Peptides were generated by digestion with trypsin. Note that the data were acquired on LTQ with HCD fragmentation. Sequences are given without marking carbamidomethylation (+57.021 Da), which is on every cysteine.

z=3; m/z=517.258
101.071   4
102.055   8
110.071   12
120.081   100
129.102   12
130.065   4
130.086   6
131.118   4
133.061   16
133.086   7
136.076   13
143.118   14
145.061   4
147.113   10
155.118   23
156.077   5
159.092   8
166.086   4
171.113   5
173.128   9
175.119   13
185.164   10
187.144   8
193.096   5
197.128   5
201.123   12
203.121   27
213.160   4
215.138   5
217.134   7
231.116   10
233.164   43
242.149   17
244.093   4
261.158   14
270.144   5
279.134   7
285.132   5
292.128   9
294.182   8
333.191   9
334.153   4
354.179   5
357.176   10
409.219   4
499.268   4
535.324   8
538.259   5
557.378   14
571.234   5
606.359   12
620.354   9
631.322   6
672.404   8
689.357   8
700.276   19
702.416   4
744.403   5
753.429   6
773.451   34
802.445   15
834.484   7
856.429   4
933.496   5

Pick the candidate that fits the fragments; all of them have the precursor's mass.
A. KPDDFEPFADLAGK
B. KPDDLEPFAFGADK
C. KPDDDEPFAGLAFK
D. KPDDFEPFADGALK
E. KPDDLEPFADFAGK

The answer is C, KPDDDEPFAGLAFK.

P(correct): 99%
Identified fragments: imm. E 102.06; imm. F 120.08; y1-H2O 129.10; y1-NH3 130.09; y1 147.11; int. AGL 242.15; y2 294.18; y5 535.32; b5 571.23; y6 606.36; b6 700.28; y7 753.43